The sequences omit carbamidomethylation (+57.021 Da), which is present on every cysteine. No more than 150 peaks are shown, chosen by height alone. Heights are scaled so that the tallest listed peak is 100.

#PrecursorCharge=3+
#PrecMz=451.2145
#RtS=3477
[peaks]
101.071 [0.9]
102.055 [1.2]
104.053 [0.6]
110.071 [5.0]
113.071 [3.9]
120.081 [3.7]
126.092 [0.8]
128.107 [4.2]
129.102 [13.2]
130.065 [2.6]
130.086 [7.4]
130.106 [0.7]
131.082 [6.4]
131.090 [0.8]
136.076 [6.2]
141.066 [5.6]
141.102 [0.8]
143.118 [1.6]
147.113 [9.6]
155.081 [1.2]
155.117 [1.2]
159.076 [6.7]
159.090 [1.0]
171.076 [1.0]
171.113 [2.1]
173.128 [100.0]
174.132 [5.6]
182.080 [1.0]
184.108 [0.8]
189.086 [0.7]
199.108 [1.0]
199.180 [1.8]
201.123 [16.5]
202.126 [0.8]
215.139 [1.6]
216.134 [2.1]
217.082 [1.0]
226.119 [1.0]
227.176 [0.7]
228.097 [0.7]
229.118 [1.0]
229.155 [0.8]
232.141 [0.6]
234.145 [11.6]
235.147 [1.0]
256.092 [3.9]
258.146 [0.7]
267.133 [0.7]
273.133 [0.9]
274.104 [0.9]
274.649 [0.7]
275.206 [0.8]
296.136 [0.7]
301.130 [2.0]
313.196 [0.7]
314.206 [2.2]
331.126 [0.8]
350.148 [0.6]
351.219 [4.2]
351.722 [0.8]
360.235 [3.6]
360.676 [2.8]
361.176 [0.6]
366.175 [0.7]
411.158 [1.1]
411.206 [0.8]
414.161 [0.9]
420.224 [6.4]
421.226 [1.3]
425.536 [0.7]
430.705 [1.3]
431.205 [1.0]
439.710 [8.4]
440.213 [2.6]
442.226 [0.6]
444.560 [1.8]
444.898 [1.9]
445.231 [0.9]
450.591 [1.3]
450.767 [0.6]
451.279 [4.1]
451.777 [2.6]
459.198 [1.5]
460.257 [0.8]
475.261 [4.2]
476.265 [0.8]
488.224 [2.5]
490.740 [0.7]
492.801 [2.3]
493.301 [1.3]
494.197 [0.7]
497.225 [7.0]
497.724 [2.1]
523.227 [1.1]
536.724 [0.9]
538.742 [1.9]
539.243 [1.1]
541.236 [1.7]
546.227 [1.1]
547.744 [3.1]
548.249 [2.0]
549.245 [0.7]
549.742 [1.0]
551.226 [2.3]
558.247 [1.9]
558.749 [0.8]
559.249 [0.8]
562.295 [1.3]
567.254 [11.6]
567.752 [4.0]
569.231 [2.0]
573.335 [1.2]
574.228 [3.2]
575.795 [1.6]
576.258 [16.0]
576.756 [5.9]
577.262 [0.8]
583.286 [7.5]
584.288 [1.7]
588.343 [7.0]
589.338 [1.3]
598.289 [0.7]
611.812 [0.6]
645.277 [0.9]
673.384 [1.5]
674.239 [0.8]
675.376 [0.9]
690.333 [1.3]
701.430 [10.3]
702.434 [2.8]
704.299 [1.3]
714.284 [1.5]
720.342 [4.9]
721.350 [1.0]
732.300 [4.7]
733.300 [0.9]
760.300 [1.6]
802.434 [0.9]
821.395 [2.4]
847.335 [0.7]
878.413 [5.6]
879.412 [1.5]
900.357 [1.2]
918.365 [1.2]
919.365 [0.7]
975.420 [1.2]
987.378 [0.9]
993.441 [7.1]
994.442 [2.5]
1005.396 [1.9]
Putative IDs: {"SLGTDGTHYWSK": 0.99}
Modified residues: none | Theoretical neutral mass: 1350.6204 Da | Precursor error: +0.9 ppm | Explained intensity: 70% | Bond coverage: 10 of 11 | Observed mass: 1350.622 Da | Specificity: one end was not made by the enzyme | Residues the ladder does not order: S1-L2
Peak labels: 147.113 -> y1, 234.145 -> y2, 420.224 -> y3, 583.286 -> y4, 720.342 -> y5, 360.676 -> y5^2+, 821.395 -> y6, 878.413 -> y7, 439.710 -> y7^2+, 993.441 -> y8, 497.225 -> y8^2+, 547.744 -> y9^2+, 576.258 -> y10^2+, 201.123 -> b2, 258.146 -> b3, 129.102 -> y1-H2O, 130.086 -> y1-NH3, 216.134 -> y2-H2O, 430.705 -> y7-H2O^2+, 488.224 -> y8-H2O^2+, 538.742 -> y9-H2O^2+, 567.254 -> y10-H2O^2+, 173.128 -> a2, 131.082 -> int. GT-CO, 141.066 -> int. GT-H2O, 143.118 -> int. LG-CO, 159.076 -> int. GT, 171.113 -> int. LG, 189.086 -> int. TD-CO, 217.082 -> int. TD, 256.092 -> int. GTD-H2O, 273.133 -> int. HY-CO, 274.104 -> int. GTD, 296.136 -> int. GTH, 301.130 -> int. HY, 331.126 -> int. GTDG, 350.148 -> int. YW, 459.198 -> int. GTHY, 110.071 -> imm H, 136.076 -> imm Y, 159.090 -> imm W, 130.106 -> y1-H2O isotope, 131.090 -> y1-NH3 isotope, 174.132 -> a2 isotope, 202.126 -> b2 isotope, 235.147 -> y2 isotope, 361.176 -> y5^2+ isotope, 421.226 -> y3 isotope, 431.205 -> y7-H2O^2+ isotope, 440.213 -> y7^2+ isotope, 497.724 -> y8^2+ isotope, 539.243 -> y9-H2O^2+ isotope, 548.249 -> y9^2+ isotope, 567.752 -> y10-H2O^2+ isotope, 576.756 -> y10^2+ isotope, 577.262 -> y10^2+ 2nd isotope, 584.288 -> y4 isotope, 721.350 -> y5 isotope, 879.412 -> y7 isotope, 994.442 -> y8 isotope

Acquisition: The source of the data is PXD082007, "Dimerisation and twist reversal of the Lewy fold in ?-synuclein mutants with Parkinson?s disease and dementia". Derived from Homo sapiens. The sample: material: brain; extract: sarkosyl-insoluble fraction; method: label-free LC-MS/MS, Q Exactive Plus. Cleaved with trypsin. Tandem mass spectra were obtained by HCD.